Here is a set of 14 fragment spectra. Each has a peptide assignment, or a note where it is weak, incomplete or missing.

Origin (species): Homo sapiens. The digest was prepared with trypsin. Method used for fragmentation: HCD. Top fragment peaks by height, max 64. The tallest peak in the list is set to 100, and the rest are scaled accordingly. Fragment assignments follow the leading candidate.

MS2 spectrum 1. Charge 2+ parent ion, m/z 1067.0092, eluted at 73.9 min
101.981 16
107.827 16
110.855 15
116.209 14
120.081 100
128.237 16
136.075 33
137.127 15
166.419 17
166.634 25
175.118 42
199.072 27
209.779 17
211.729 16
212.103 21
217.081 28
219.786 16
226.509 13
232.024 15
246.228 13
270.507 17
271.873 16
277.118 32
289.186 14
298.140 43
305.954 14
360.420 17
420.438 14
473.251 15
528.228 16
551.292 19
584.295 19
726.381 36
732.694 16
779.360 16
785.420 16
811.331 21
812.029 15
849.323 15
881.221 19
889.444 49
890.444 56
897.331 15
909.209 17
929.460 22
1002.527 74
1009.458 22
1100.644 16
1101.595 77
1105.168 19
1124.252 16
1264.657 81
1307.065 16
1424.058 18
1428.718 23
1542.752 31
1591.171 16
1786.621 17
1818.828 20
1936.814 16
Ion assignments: y1 +R = 175.118 | y6 = 726.381 | y7 +Y = 889.444 | y8 +I = 1002.527 | y9 +V = 1101.595 | y9^2 = 551.292 | y10 +Y = 1264.657 | b2 +ES = 217.081 | b2-H2O = 199.072 | b3-H2O = 298.140 | internal FE = 277.118 | immonium F = 120.081 | immonium Y = 136.075
Candidates, best first:
  ESVFENYYVIYSSTLYR (0.90)
Mass error: -3.0 ppm
Source protein: Fibroblast growth factor 12 (FGF12, P61328)
Neutral mass: 2132.004 Da

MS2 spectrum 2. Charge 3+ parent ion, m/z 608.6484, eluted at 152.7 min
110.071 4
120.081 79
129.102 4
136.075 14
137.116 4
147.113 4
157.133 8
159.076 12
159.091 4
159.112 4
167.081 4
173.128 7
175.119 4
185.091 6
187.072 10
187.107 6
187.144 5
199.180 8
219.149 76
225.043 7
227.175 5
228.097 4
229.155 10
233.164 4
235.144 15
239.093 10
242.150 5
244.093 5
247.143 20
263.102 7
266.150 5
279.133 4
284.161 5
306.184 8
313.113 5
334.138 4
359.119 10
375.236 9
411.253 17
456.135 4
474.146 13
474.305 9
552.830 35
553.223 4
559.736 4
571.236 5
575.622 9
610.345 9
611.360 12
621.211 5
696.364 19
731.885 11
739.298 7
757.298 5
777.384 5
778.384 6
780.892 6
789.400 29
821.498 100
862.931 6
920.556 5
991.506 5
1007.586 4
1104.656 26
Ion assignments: y1 +R = 175.119 | y3 +LS = 375.236 | y4 +V = 474.305 | y5 +H = 611.360 | y5^2 = 306.184 | y7 +PL = 821.498 | y7^2 = 411.253 | y8 +V = 920.556 | y9 +S = 1007.586 | y10 +P = 1104.656 | y10^2 = 552.830 | y11^2 +D = 610.345 | y13^2 +GD = 696.364 | y14^2 +A = 731.885 | y15^2 +N[Deamidated] = 789.400 | y16^2 +F = 862.931 | y16^3 = 575.622 | b2 +VF = 247.143 | y15-NH3^2 = 780.892 | a2 = 219.149 | internal N[Deamidated]A-CO = 159.076 | internal SV-CO = 159.112 | internal PS-H2O = 167.081 | internal PS = 185.091 | internal N[Deamidated]A = 187.072 | internal SV = 187.107 | internal N[Deamidated]AG = 244.093 | internal FN[Deamidated] = 263.102 | internal PSV-H2O = 266.150 | internal PSV = 284.161 | internal FN[Deamidated]A = 334.138 | internal N[Deamidated]AGD = 359.119 | immonium H = 110.071 | immonium F = 120.081
Candidates, best first:
  VFN[Deamidated]AGDDPSVPLHVLSR (0.99)
Mass error: +1.1 ppm
Source protein: Protein phosphatase 1 regulatory subunit 3D (PPP1R3D, O95685)
Neutral mass: 1822.923 Da

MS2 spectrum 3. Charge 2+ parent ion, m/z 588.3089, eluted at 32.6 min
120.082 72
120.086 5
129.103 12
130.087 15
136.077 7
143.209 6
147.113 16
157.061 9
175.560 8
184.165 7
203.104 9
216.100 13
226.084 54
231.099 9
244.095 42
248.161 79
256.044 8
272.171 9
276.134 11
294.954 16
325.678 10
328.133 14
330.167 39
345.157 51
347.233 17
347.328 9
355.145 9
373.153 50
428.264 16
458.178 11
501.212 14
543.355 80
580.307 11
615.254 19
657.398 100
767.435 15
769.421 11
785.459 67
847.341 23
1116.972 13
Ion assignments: y1 +K = 147.113 | y2 +T = 248.161 | y3 +V = 347.233 | y5 +PV = 543.355 | y6 +N = 657.398 | y7 +Q = 785.459 | b2 +[Carbamyl]-Q[Deamidated]A = 244.095 | y1-H2O = 129.103 | y1-NH3 = 130.087 | b2-H2O = 226.084 | b3-H2O = 373.153 | b4-H2O = 501.212 | b5-H2O = 615.254 | a2 = 216.100 | immonium F = 120.082
Candidates, best first:
  [Carbamyl]-Q[Deamidated]AFQNPVVTK (0.99)
Mass error: +4.3 ppm
Source protein: RING finger protein 113B (RNF113B, Q8IZP6)
Neutral mass: 1174.603 Da

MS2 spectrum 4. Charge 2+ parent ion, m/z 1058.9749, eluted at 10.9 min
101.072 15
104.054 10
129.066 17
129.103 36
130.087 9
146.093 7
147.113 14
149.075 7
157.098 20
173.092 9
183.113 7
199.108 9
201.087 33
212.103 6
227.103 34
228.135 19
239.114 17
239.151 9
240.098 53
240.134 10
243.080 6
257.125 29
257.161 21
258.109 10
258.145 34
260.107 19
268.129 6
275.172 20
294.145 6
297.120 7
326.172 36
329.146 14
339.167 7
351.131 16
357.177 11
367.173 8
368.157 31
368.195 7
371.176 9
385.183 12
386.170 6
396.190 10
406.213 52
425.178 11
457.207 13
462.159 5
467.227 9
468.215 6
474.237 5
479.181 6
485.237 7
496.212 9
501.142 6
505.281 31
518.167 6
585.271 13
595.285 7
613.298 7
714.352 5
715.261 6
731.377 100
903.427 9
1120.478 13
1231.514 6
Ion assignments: y1 +K = 147.113 | y2 +Q = 275.172 | y3 +M = 406.213 | y4 +V = 505.281 | y6 +PE = 731.377 | y8 +GD = 903.427 | y10 +GC[Carbamidomethyl] = 1120.478 | b2 +GV = 157.098 | b3 +A = 228.135 | b4 +E = 357.177 | b5 +Q = 485.237 | b6 +Q = 613.298 | y1-NH3 = 130.087 | y2-H2O = 257.161 | y2-NH3 = 258.145 | y6-NH3 = 714.352 | y11-NH3 = 1231.514 | b4-H2O = 339.167 | b5-H2O = 467.227 | b5-NH3 = 468.215 | b6-H2O = 595.285 | a2 = 129.103 | internal AE-CO = 173.092 | internal PE-CO = 199.108 | internal AE = 201.087 | internal PE = 227.103 | internal EQ-H2O = 240.098 | internal QQ = 257.125 | internal EQ = 258.109 | internal MQ = 260.107 | internal PEV = 326.172 | internal AEQ = 329.146 | internal EQQ-H2O = 368.157 | internal QQQ = 385.183 | internal EQQ = 386.170 | internal AEQQ = 457.207 | internal PEVMQ = 585.271 | immonium Q = 101.072 | immonium M = 104.054
Candidates, best first:
  GVAEQQQQQGC[Carbamidomethyl]GDPEVMQK (0.99)
Mass error: +1.8 ppm
Source protein: Multimerin-1 (MMRN1, Q13201)
Neutral mass: 2115.935 Da

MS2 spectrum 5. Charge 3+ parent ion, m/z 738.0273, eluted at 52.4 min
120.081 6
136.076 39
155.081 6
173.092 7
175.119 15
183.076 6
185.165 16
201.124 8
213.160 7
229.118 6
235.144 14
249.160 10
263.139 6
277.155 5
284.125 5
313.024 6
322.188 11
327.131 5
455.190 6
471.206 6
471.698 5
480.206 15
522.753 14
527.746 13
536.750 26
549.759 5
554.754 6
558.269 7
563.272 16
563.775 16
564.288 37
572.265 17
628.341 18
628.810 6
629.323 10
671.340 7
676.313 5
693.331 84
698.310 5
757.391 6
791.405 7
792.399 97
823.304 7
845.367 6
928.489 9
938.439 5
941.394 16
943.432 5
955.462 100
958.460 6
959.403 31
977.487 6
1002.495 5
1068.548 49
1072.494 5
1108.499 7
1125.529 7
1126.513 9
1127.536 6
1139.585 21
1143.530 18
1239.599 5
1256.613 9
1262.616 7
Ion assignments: y1 +R = 175.119 | y2 +F = 322.188 | y4 +NQ = 564.288 | y5 +E = 693.331 | y6 +V = 792.399 | y7 +Y = 955.462 | y8 +L = 1068.548 | y9 +A = 1139.585 | y16^2 = 977.487 | b8 = 845.367 | b9 +N = 959.403 | b9^2 = 480.206 | b10 +L = 1072.494 | b10^2 = 536.750 | b11 +A = 1143.530 | b11^2 = 572.265 | b12 +L = 1256.613 | b12^2 = 628.810 | y7-NH3 = 938.439 | b2-H2O = 183.076 | b4-H2O = 327.131 | b5-H2O = 455.190 | b7-H2O = 698.310 | b9-H2O = 941.394 | b9-H2O^2 = 471.206 | b9-NH3^2 = 471.698 | b10-H2O^2 = 527.746 | a2 = 173.092 | internal VE-CO = 201.124 | internal VE = 229.118 | internal YV-CO = 235.144 | internal LY-CO = 249.160 | internal YV = 263.139 | internal LY = 277.155 | immonium F = 120.081 | immonium Y = 136.076
Candidates, best first:
  EAGSQKDENLALYVENQFR via the M+1 peak (0.90)
Source protein: Transferrin receptor protein 1 (TFRC, P02786)
Neutral mass: 2211.060 Da (M+1 peak)

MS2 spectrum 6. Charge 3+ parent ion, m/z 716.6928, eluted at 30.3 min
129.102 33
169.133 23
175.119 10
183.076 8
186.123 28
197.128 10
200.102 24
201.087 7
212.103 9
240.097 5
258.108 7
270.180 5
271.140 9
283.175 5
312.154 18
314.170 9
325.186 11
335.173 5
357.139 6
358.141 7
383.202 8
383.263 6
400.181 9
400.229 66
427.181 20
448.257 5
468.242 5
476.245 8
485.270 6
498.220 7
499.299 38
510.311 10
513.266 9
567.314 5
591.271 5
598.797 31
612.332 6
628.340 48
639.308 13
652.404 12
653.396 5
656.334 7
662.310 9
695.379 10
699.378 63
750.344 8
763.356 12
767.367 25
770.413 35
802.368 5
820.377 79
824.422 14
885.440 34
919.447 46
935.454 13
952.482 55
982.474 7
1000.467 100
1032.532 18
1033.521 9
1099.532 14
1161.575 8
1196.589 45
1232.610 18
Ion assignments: y1 +R = 175.119 | y3 +PQ = 400.229 | y4 +V = 499.299 | y5 +E = 628.340 | y6 +A = 699.378 | y7 +A = 770.413 | y8 +D = 885.440 | y9 +D = 1000.467 | y10 +V = 1099.532 | y11 +P = 1196.589 | y11^2 = 598.797 | b2 +GK = 186.123 | b3 +P = 283.175 | b7 = 695.379 | b8 +E = 824.422 | b9 +Q = 952.482 | y3-NH3 = 383.202 | b9-NH3 = 935.454 | internal PV-CO = 169.133 | internal AE-H2O = 183.076 | internal PV = 197.128 | internal AE = 201.087 | internal PN = 212.103 | internal QE-H2O = 240.097 | internal QE = 258.108 | internal PVD = 312.154 | internal PNI = 325.186 | internal PVDD = 427.181 | internal PVDDA = 498.220 | internal PNIGQE = 639.308
Candidates, best first:
  GKPNIGQEQPVDDAAEVPQR (0.99)
Mass error: -1.9 ppm
Source protein: Protein OS-9 (OS9, Q13438)
Neutral mass: 2147.057 Da

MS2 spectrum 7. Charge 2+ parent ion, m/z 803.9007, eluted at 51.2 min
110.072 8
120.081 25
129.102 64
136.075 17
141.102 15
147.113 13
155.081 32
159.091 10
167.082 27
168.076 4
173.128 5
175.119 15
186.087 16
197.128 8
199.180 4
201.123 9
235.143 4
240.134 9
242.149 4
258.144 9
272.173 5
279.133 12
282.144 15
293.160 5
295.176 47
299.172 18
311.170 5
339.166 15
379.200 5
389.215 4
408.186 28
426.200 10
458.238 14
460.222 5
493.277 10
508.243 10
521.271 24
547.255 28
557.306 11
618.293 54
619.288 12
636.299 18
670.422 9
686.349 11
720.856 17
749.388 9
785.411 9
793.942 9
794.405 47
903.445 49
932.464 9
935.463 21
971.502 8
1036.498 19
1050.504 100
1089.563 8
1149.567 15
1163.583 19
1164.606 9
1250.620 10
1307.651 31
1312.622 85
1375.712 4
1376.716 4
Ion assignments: y1 +R = 175.119 | y5 = 460.222 | y6 +S = 547.255 | y7 +A = 618.293 | y9 +VW = 903.445 | y10 +F = 1050.504 | y11 +I = 1163.583 | y12 +S = 1250.620 | y13 +G = 1307.651 | b2 +QG = 186.087 | b3 +L = 299.172 | b2-H2O = 168.076 | b3-NH3 = 282.144 | b4-NH3 = 339.166 | b5-NH3 = 426.200 | b7-NH3 = 686.349 | b8-NH3 = 785.411 | b9-NH3 = 971.502 | precursor-H2O^2 = 794.405 | internal SI-CO = 173.128 | internal SI = 201.123 | internal LGS-H2O = 240.134 | internal LGS = 258.144 | immonium F = 120.081 | immonium W = 159.091
Candidates, best first:
  QGLGSIFVWASGNGGR via the M+1 peak (0.65)
  Q[Deamidated]GLGSIFVWASGNGGR (0.25)
The 1 Da shift has two readings: isotope or deamidation.
Source protein: Proprotein convertase subtilisin/kexin type 6 (PCSK6, P29122)
Neutral mass: 1605.787 Da (M+1 peak)

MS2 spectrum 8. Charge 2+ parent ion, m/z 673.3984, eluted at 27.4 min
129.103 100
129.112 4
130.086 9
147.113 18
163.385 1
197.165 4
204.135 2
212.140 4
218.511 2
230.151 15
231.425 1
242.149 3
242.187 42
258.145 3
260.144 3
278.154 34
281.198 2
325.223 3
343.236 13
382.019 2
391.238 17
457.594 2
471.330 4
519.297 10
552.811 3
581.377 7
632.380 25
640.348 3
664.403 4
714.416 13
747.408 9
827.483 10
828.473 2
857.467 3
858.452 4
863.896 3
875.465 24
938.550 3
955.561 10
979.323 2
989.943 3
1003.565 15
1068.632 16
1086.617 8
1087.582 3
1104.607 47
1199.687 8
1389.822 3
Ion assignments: y1 +K = 147.113 | y2 +M = 278.154 | y3 +I = 391.238 | y4 +Q = 519.297 | y5 +I = 632.380 | y6 +D = 747.408 | y7 +Q = 875.465 | y8 +K = 1003.565 | y9 +T = 1104.607 | y9^2 = 552.811 | b2 +IK = 242.187 | b3 +T = 343.236 | b4 +K = 471.330 | b6 +QD = 714.416 | b8 +IQ = 955.561 | b9 +I = 1068.632 | b10 +M = 1199.687 | y1-H2O = 129.103 | y1-NH3 = 130.086 | y2-H2O = 260.144 | y9-NH3 = 1087.582 | b3-H2O = 325.223 | b5-H2O = 581.377 | internal KT-H2O = 212.140 | internal KT = 230.151 | internal IQ = 242.149
Candidates, best first:
  IKTKQDIQIMK (0.99)
Mass error: +1.7 ppm
Source protein: Serine protease inhibitor Kazal-type 4 (SPINK4, O60575)
Neutral mass: 1344.782 Da

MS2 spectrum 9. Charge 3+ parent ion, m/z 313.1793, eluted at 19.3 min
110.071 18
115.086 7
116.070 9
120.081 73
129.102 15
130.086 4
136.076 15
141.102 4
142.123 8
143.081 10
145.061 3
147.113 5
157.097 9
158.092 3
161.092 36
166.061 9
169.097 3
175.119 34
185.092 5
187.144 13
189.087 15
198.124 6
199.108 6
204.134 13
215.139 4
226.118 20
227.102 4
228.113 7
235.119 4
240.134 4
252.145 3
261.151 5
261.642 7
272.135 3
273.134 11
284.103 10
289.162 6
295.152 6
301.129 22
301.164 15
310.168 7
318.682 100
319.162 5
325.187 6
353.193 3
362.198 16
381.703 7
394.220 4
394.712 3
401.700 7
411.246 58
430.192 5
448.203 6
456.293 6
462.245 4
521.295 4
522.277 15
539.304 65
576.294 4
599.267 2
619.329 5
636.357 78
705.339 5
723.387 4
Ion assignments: y1 +R = 175.119 | y3 +VH = 411.246 | y4 +Q = 539.304 | y5 +P = 636.357 | y5^2 = 318.682 | y6 +S = 723.387 | y6^2 = 362.198 | b2 +IT = 215.139 | y1-NH3 = 158.092 | y2-NH3 = 295.152 | y3-NH3 = 394.220 | y4-H2O = 521.295 | y4-NH3 = 522.277 | y4-NH3^2 = 261.642 | y5-NH3 = 619.329 | y5-NH3^2 = 310.168 | y6-H2O^2 = 353.193 | a2 = 187.144 | internal SP-CO = 157.097 | internal TS-CO = 161.092 | internal SP = 185.092 | internal TS = 189.087 | internal PQ-CO = 198.124 | internal PQ = 226.118 | internal PQV = 325.187 | internal PQVH = 462.245 | immonium H = 110.071
Candidates, best first:
  ITSPQVHR (0.99)
Mass error: +2.1 ppm
Source protein: Podocan (PODN, Q7Z5L7)
Neutral mass: 936.516 Da

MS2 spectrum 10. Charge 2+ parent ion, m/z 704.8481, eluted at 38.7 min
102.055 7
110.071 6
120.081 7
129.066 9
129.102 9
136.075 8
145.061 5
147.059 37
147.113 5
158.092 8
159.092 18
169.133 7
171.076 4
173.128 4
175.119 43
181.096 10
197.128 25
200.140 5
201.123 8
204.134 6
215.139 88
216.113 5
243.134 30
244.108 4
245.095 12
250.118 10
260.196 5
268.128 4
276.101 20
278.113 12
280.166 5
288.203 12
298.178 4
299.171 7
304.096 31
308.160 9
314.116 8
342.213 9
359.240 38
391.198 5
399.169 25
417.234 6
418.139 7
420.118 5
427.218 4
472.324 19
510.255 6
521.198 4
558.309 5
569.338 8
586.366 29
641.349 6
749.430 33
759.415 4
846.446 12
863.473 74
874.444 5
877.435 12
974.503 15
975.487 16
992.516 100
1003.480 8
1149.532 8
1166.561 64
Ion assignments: y1 +R = 175.119 | y2 +L = 288.203 | y3 +A = 359.240 | y4 +I = 472.324 | y5 +N = 586.366 | y6 +Y = 749.430 | y7 +N = 863.473 | y8 +E = 992.516 | y1-NH3 = 158.092 | y3-NH3 = 342.213 | y5-NH3 = 569.338 | y7-NH3 = 846.446 | y8-H2O = 974.503 | y8-NH3 = 975.487 | b2-H2O = 268.128 | b3-H2O = 399.169 | a1 = 145.061 | internal NY-CO = 250.118 | internal NY = 278.113 | internal NIA = 299.171 | internal YNI = 391.198 | internal ENYN = 521.198 | immonium E = 102.055 | immonium Y = 136.075
Candidates, best first:
  [Carbamyl]-EIMENYNIALR (0.99)
Mass error: -0.0 ppm
Neutral mass: 1407.682 Da

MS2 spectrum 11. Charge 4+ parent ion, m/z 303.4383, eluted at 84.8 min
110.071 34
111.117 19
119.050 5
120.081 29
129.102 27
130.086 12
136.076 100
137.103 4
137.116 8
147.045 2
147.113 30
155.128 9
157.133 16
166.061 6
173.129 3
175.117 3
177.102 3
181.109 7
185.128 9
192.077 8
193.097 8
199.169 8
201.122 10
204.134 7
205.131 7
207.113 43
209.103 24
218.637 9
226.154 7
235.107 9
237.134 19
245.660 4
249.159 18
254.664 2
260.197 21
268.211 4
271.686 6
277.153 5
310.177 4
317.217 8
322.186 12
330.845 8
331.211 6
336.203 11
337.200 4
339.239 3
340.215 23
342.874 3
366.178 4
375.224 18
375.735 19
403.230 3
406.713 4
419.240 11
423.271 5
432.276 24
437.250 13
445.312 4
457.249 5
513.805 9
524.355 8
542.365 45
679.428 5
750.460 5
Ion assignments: y1 +K = 147.113 | y2 +G = 204.134 | y3 +L = 317.217 | y4 +K = 445.312 | y5 +P = 542.365 | y5^2 = 271.686 | y6 +H = 679.428 | y6^2 = 340.215 | y7 +A = 750.460 | y7^2 = 375.735 | y8^2 +I = 432.276 | y9^2 +Y = 513.805 | y9^3 = 342.874 | b2 +LA = 185.128 | y1-H2O = 129.102 | y1-NH3 = 130.086 | a2 = 157.133 | internal AH-CO = 181.109 | internal AY-CO = 207.113 | internal AH = 209.103 | internal PK = 226.154 | internal AY = 235.107 | internal YI-CO = 249.159 | internal YI = 277.153 | internal IAH = 322.186 | internal PKL = 339.239 | internal IAHP = 419.240 | immonium H = 110.071 | immonium Y = 136.076
Candidates, best first:
  LAYIAHPKLGK (0.99)
Mass error: +0.6 ppm
Source protein: Large ribosomal subunit protein eL29 (RPL29, P47914)
Neutral mass: 1209.724 Da

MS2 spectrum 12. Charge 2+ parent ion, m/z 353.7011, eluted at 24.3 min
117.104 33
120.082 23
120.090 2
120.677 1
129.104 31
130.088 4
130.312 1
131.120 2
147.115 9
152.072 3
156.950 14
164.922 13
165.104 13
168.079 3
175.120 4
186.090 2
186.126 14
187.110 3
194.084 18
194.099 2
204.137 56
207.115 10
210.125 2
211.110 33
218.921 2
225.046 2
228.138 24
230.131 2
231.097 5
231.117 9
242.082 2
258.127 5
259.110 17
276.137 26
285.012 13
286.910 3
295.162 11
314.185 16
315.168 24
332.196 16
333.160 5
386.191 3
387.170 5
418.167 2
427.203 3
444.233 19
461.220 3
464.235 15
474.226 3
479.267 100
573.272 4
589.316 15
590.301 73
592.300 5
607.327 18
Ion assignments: y1 +K = 147.115 | y2 +G = 204.137 | y3 +Q = 332.196 | y4 +F = 479.267 | y5 +Q = 607.327 | b2 +VQ = 228.138 | y1-H2O = 129.104 | y1-NH3 = 130.088 | y2-H2O = 186.126 | y2-NH3 = 187.110 | y3-H2O = 314.185 | y3-NH3 = 315.168 | y5-NH3 = 590.301 | b2-H2O = 210.125 | b2-NH3 = 211.110 | internal QG = 186.090 | internal QF = 276.137 | internal FQG = 333.160 | internal QFQG = 461.220 | immonium F = 120.082
Candidates, best first:
  VQFQGK (0.99)
Mass error: +9.4 ppm
Source protein: Lupus La protein (SSB, P05455)
Neutral mass: 705.388 Da

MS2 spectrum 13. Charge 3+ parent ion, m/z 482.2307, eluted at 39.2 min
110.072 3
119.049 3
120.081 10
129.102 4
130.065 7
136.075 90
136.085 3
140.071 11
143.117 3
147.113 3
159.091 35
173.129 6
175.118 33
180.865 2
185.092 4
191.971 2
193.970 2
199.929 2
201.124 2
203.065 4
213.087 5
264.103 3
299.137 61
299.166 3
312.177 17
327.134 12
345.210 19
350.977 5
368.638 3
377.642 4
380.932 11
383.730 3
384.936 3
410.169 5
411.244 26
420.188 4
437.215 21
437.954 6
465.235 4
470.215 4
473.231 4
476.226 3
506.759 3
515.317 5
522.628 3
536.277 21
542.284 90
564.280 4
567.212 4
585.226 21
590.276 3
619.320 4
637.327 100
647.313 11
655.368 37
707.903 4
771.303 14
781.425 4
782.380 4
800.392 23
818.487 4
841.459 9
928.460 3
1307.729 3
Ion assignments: y1 +R = 175.118 | y2 +H = 312.177 | y3 +V = 411.244 | y4 +M = 542.284 | y5 +L = 655.368 | y8^2 +GNW = 506.759 | b2-NH3 = 213.087 | b3-H2O = 299.137 | b6-H2O = 585.226 | b7-H2O = 771.303 | internal SD = 203.065 | immonium H = 110.072 | immonium W = 159.091
Candidates, best first:
  QTSDGNWLMVHR via the M+1 peak (0.90)
Source protein: Copine-3 (CPNE3, O75131)
Neutral mass: 1443.670 Da (M+1 peak)

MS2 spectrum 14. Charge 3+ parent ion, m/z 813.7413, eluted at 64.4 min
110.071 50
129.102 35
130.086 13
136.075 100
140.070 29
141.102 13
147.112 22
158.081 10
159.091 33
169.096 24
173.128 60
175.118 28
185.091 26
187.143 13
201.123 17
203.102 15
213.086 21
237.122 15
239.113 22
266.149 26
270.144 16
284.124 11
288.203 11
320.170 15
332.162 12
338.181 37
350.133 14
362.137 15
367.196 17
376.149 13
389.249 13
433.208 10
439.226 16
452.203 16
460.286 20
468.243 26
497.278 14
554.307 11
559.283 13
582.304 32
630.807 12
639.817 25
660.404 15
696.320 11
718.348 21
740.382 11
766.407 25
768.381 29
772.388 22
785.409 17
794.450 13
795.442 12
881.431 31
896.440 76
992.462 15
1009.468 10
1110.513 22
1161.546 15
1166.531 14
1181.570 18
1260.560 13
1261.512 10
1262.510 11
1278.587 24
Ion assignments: y1 +K = 147.112 | y3 +GY = 367.196 | y4 +T = 468.243 | y7 +GQI = 766.407 | y8 +N[Deamidated] = 881.431 | y11 +ATQ = 1181.570 | y12^2 +P = 639.817 | y15^2 +PPA = 772.388 | b2 +SI = 201.123 | b3 +M = 332.162 | b5 +IH = 582.304 | b6 +W = 768.381 | b7 +Q = 896.440 | y1-H2O = 129.102 | y1-NH3 = 130.086 | y9-NH3 = 992.462 | y12-H2O^2 = 630.807 | a2 = 173.128 | a5 = 554.307 | internal PA-CO = 141.102 | internal PA = 169.096 | internal PPA = 266.149 | internal PAT = 270.144 | internal HWQ = 452.203 | immonium H = 110.071 | immonium Y = 136.075 | immonium W = 159.091
Candidates, best first:
  SIMIHWQPPAPATQN[Deamidated]GQITGYK (0.99)
Mass error: -1.3 ppm
Source protein: Neogenin (NEO1, Q92859)
Neutral mass: 2438.202 Da